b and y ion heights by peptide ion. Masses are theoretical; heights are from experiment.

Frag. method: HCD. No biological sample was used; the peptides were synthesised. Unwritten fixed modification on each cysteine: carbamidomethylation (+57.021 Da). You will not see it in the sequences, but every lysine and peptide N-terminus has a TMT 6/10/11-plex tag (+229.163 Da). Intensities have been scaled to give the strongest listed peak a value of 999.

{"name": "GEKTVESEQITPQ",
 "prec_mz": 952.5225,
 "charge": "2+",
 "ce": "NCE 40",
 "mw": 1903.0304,
 "data": [[1446.784, 50, "b9"], [1318.725, 90, "b8"], [1189.683, 50, "b7"], [1102.651, 90, "b6"], [973.608, 60, "b5"], [874.540, 100, "b4"], [773.492, 90, "b3"], [723.896, 340, "b9++"], [659.866, 380, "b8++"], [595.345, 170, "b7++"], [551.829, 250, "b6++"], [416.234, 80, "b2"], [345.177, 80, "y3"], [287.192, 30, "b1"], [244.129, 999, "y2"], [147.076, 420, "y1"]]}

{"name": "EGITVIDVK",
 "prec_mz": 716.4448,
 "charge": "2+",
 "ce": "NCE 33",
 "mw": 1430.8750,
 "data": [[1073.677, 210, "y8"], [1056.614, 120, "b8"], [1016.655, 30, "y7"], [957.545, 579, "b7"], [903.571, 340, "y6"], [842.518, 160, "b6"], [802.524, 170, "y5"], [729.434, 420, "b5"], [703.455, 390, "y4"], [630.366, 270, "b4"], [590.371, 310, "y3"], [529.318, 410, "b3"], [475.344, 999, "y2"], [416.234, 220, "b2"], [376.276, 450, "y1"], [359.213, 330, "b1"]]}

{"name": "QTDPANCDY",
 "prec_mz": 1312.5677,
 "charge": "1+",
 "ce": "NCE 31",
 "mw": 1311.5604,
 "data": [[1131.494, 160, "b8"], [1016.467, 40, "b7"], [856.436, 100, "b6"], [742.393, 90, "b5"], [739.272, 100, "y6"], [671.356, 30, "b4"], [574.303, 999, "b3"], [571.182, 10, "y4"], [459.276, 70, "b2"], [457.139, 10, "y3"], [358.229, 130, "b1"]]}

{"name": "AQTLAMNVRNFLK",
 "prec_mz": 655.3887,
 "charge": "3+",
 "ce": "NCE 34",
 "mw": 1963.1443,
 "data": [[1434.845, 40, "y10"], [1321.761, 90, "y9"], [1250.724, 60, "y8"], [1119.684, 60, "y7"], [1058.587, 80, "b8"], [1005.641, 30, "y6"], [959.518, 340, "b7"], [845.475, 310, "b6"], [832.479, 490, "y12++"], [794.945, 220, "b12++"], [768.450, 250, "y11++"], [750.471, 509, "y4"], [738.403, 130, "b11++"], [717.926, 190, "y10++"], [714.435, 689, "b5"], [664.869, 100, "b10++"], [661.384, 170, "y9++"], [643.398, 420, "b4"], [636.428, 290, "y3"], [625.866, 70, "y8++"], [607.847, 250, "b9++"], [560.345, 60, "y7++"], [530.314, 330, "b3"], [503.324, 70, "y6++"], [489.360, 559, "y2"], [453.790, 70, "y5++"], [429.266, 230, "b2"], [376.276, 999, "y1"], [301.207, 380, "b1"]]}

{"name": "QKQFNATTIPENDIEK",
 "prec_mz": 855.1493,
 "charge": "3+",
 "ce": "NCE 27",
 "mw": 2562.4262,
 "data": [[1490.873, 90, "b9"], [1388.747, 30, "y10"], [1377.789, 90, "b8"], [1287.699, 50, "y9"], [1276.741, 50, "b7"], [1186.652, 80, "y8"], [1175.694, 60, "b6"], [1104.657, 70, "b5"], [1103.610, 30, "y15++"], [1073.568, 999, "y7"], [990.614, 40, "b4"], [976.515, 110, "y6"], [847.472, 230, "y5"], [843.545, 30, "b3"], [745.940, 150, "b9++"], [733.429, 120, "y4"], [715.487, 20, "b2"], [689.398, 649, "b8++"], [638.874, 500, "b7++"], [618.402, 280, "y3"], [593.829, 10, "y8++"], [588.351, 300, "b6++"], [552.832, 320, "b5++"], [537.287, 150, "y7++"], [505.318, 320, "y2"], [495.810, 80, "b4++"], [422.276, 70, "b3++"], [376.276, 370, "y1"], [358.229, 40, "b1"]]}

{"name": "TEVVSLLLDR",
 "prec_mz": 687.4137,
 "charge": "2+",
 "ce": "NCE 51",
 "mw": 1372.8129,
 "data": [[914.567, 30, "y8"], [858.513, 20, "b6"], [815.499, 20, "y7"], [745.429, 340, "b5"], [716.430, 50, "y6"], [658.397, 390, "b4"], [629.398, 40, "y5"], [559.329, 649, "b3"], [516.314, 50, "y4"], [460.260, 899, "b2"], [403.230, 50, "y3"], [331.218, 240, "b1"], [290.146, 100, "y2"], [175.119, 999, "y1"]]}

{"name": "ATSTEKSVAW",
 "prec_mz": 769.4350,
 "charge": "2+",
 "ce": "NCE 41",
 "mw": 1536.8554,
 "data": [[1237.663, 100, "y9"], [1163.667, 50, "b7"], [1136.615, 110, "y8"], [1076.635, 140, "b6"], [1049.583, 90, "y7"], [948.535, 110, "y6"], [819.493, 250, "y5"], [719.377, 779, "b5"], [667.390, 220, "b9++"], [631.871, 370, "b8++"], [590.335, 380, "b4"], [582.337, 999, "b7++"], [538.821, 529, "b6++"], [489.287, 360, "b3"], [402.255, 430, "b2"], [301.207, 689, "b1"], [276.134, 50, "y2"], [205.097, 100, "y1"]]}

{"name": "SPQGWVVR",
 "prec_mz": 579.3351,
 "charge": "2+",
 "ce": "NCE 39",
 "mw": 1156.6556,
 "data": [[983.551, 90, "b7"], [884.483, 220, "b6"], [841.468, 480, "y7"], [785.414, 370, "b5"], [744.415, 50, "y6"], [616.357, 120, "y5"], [599.335, 490, "b4"], [559.335, 40, "y4"], [542.314, 180, "b3"], [421.238, 60, "y7++"], [414.255, 10, "b2"], [373.256, 50, "y3"], [317.202, 779, "b1"], [274.187, 110, "y2"], [175.119, 999, "y1"]]}

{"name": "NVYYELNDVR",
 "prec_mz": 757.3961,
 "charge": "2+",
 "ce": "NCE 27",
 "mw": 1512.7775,
 "data": [[1339.673, 20, "b9"], [1240.605, 300, "b8"], [1170.579, 30, "y9"], [1125.578, 10, "b7"], [1071.510, 60, "y8"], [1011.535, 30, "b6"], [908.447, 30, "y7"], [898.451, 100, "b5"], [769.408, 60, "b4"], [745.384, 20, "y6"], [616.341, 60, "y5"], [606.345, 80, "b3"], [443.282, 110, "b2"], [344.213, 90, "b1"], [274.187, 999, "y2"], [175.119, 100, "y1"]]}

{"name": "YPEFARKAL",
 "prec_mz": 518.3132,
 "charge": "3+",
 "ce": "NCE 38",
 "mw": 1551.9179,
 "data": [[1160.699, 50, "y8"], [1063.646, 10, "y7"], [993.536, 20, "b6"], [934.604, 10, "y6"], [837.434, 60, "b5"], [766.397, 190, "b4"], [619.329, 809, "b3"], [580.853, 999, "y8++"], [560.397, 280, "y3"], [532.327, 20, "y7++"], [497.271, 110, "b6++"], [490.286, 50, "b2"], [467.805, 789, "y6++"], [393.234, 799, "b1"], [358.753, 40, "y4++"], [203.139, 60, "y2"], [132.102, 70, "y1"]]}